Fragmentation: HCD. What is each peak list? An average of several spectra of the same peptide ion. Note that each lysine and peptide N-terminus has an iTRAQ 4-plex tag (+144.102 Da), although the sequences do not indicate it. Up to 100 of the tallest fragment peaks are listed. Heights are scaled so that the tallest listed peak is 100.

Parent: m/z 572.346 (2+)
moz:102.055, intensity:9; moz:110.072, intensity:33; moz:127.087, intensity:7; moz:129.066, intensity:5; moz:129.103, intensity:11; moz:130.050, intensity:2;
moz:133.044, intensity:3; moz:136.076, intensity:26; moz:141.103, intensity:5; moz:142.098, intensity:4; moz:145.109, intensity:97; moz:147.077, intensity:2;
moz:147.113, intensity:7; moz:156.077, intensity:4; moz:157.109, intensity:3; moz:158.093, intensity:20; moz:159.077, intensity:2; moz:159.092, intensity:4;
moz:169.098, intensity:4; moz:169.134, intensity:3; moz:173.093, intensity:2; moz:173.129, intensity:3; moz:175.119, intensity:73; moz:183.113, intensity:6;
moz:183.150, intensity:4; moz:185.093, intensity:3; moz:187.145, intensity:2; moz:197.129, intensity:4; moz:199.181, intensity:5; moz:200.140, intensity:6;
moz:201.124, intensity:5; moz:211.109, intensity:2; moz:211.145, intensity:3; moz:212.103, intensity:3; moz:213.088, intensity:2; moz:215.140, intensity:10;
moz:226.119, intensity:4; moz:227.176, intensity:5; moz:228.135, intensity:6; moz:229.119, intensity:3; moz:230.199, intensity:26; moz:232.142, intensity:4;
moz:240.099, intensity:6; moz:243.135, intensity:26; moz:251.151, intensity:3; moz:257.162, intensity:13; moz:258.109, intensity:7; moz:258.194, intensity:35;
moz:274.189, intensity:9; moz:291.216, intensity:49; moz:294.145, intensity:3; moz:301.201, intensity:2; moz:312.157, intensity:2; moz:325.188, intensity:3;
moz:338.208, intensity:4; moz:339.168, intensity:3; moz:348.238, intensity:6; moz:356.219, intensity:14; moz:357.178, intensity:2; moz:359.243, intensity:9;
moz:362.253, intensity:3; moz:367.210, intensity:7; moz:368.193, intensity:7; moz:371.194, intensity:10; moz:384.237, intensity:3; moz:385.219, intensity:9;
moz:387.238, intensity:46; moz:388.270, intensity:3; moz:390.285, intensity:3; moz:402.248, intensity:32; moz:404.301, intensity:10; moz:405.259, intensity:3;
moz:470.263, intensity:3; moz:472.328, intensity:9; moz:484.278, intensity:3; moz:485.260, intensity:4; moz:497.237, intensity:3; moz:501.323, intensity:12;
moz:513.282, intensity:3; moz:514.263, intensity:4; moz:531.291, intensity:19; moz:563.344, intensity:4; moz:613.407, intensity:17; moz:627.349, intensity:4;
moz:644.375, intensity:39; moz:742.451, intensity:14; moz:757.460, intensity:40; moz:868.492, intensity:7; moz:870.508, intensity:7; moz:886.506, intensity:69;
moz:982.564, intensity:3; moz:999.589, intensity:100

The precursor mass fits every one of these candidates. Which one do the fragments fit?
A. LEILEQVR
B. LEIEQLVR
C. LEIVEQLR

A: LEILEQVR. Totals of matched b and y ions: 12 for A, 8 for B and 6 for C.

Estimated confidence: 99%
Labelled peaks: 102.06 imm. E, 145.11 intact tag, 157.11 y1-H2O, 158.09 y1-NH3, 175.12 y1, 199.18 internal IL-CO, 200.14 internal QV-CO, 215.14 internal EI-CO, 227.18 internal IL, 228.14 internal QV, 230.20 a1, 240.10 internal EQ-H2O, 243.14 internal EI, 257.16 y2-NH3, 258.11 internal EQ, 258.19 b1, 274.19 y2, 338.21 internal EIL-H2O, 339.17 internal EQV-H2O, 356.22 internal EIL, 357.18 internal EQV, 359.24 a2, 371.19 internal LEQ, 384.24 y3-H2O, 385.22 y3-NH3, 387.24 b2, 402.25 y3, 470.26 internal LEQV, 472.33 a3, 484.28 internal ILEQ, 485.26 internal EILE, 513.28 y4-H2O, 514.26 y4-NH3, 531.29 y4, 563.34 prec-H2O++, 613.41 b4, 627.35 y5-NH3, 644.38 y5, 742.45 b5, 757.46 y6, 868.49 y7-H2O, 870.51 b6, 886.51 y7